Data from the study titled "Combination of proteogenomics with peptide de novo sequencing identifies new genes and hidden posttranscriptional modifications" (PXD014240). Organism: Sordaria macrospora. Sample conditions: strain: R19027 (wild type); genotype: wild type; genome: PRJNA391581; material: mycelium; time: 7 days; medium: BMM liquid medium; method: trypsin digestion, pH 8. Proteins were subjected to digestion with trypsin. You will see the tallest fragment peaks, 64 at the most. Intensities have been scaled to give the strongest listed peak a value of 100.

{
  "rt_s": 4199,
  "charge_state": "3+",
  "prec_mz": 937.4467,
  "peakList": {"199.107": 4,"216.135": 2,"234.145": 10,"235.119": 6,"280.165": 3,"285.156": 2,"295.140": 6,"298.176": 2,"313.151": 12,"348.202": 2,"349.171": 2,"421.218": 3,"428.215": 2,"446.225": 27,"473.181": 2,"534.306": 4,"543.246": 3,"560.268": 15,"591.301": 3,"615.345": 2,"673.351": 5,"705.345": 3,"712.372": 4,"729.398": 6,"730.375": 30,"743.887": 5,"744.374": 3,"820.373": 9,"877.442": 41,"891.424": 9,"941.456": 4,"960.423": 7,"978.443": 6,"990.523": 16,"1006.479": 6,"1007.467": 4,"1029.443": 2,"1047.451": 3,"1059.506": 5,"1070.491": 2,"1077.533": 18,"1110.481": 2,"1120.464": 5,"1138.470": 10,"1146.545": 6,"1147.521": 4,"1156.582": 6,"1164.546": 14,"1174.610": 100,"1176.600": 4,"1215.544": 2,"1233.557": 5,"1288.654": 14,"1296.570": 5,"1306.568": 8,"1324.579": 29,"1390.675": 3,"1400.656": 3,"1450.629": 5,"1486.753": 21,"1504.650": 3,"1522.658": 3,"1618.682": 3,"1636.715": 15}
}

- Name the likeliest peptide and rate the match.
  SVPHIGWNDASC[Carbamidomethyl]PTNPSLFGLNPDSK
P(correct): 99%

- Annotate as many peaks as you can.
  - y(11), 1174.610
- y(8), 877.442
- y(7), 730.375
- b(12), 1324.579
- y(4), 446.225
- y(14), 1486.753
- y(9), 990.523
- y(5), 560.268
- b(15), 1636.715
- b(11), 1164.546
- y(12), 1288.654
- int PTN, 313.151
- y(2), 234.145
- b(12)-18, 1306.568
- int PTN-18, 295.140
- int PH, 235.119
- b(11)-18, 1146.545
- b(9), 1006.479
- y(14)^2+, 743.887
- y(6), 673.351
- b(10)-18, 1059.506
- b(11)-17, 1147.521
- y(7)-18, 712.372
- b(5), 534.306
- int PT, 199.107
- int PHIGW, 591.301
- b(4), 421.218
- b(14)-18, 1504.650
- y(5)-17, 543.246
- int PHIGWN, 705.345
- int PSL-18, 280.165
- b(14), 1522.658
- y(4)-18, 428.215
- int GWND, 473.181
- y(3), 349.171
- int GLN, 285.156
- int PSL, 298.176
- y(2)-18, 216.135
- int PHI, 348.202

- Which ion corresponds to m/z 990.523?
  Ion: y(9). m/z: 990.523. Corresponds to the last 9 residues (LFGLNPDSK), charge 1+.